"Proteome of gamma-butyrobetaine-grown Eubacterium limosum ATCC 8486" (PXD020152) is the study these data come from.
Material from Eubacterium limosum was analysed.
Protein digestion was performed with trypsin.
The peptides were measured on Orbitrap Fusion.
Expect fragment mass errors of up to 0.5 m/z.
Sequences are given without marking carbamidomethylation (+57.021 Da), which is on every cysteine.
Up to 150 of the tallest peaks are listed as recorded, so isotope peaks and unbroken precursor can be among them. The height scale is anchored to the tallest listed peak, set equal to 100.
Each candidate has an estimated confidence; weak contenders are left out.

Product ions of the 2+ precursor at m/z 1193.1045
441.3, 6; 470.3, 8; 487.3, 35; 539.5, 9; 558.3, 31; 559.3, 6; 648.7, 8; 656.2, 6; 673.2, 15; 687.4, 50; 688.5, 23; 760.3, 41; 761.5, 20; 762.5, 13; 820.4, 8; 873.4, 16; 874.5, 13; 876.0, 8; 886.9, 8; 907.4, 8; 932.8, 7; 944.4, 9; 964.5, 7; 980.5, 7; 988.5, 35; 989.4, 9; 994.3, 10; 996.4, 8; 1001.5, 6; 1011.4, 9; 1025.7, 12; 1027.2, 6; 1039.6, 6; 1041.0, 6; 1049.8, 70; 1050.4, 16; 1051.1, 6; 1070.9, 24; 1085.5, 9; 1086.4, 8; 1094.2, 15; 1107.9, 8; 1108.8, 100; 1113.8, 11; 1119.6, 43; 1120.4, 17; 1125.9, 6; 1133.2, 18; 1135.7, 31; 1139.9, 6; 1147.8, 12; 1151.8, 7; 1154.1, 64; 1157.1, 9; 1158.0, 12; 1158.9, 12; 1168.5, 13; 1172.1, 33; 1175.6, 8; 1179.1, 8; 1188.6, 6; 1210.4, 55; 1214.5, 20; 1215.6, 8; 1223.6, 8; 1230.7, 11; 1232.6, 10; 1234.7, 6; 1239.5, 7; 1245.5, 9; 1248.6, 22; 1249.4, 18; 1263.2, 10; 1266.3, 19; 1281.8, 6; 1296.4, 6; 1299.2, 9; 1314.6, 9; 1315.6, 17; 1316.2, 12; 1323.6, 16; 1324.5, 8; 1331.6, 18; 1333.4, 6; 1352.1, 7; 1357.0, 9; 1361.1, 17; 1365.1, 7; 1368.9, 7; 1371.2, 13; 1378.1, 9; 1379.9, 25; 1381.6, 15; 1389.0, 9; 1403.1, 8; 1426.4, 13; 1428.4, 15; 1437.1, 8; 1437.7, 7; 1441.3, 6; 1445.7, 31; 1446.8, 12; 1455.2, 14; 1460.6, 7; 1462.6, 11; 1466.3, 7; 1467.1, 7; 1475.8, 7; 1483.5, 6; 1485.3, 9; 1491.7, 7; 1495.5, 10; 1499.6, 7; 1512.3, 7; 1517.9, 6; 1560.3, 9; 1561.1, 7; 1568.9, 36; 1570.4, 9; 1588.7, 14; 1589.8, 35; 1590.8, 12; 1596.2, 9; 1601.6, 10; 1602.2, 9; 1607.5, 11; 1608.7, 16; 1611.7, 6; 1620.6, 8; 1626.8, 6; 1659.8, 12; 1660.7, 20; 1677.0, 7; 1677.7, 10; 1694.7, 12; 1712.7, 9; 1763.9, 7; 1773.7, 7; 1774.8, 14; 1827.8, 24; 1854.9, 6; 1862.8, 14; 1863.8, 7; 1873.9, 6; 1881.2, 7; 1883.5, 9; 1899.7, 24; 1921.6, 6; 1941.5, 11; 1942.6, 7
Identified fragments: 487.3 -> y(4)+, 558.3 -> y(5)+, 673.2 -> y(6)+, 760.3 -> y(7)+, 873.4 -> y(8)+, 988.5 -> y(9)+, 1119.6 -> y(10)+, 1232.6 -> y(11)+, 1331.6 -> y(12)+, 1588.7 -> y(15)+, 1659.8 -> y(16)+, 1049.8 -> y(20)++, 1827.8 -> b(18)+, 470.3 -> y(4)-NH3+, 559.3 -> y(5)+ isotope, 761.5 -> y(7)+ isotope, 989.4 -> y(9)+ isotope, 1120.4 -> y(10)+ isotope
Leading candidate: STVPDLLAGAEVLMDLSDAPNTR
Certainty: very high
Elemental formula: C101H169N27O37S; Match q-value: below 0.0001; Protein: Peptidase S8/S53 domain-containing protein (B2M23_05000, A0AAC9QSJ7); Neutral mass: 2384.194 Da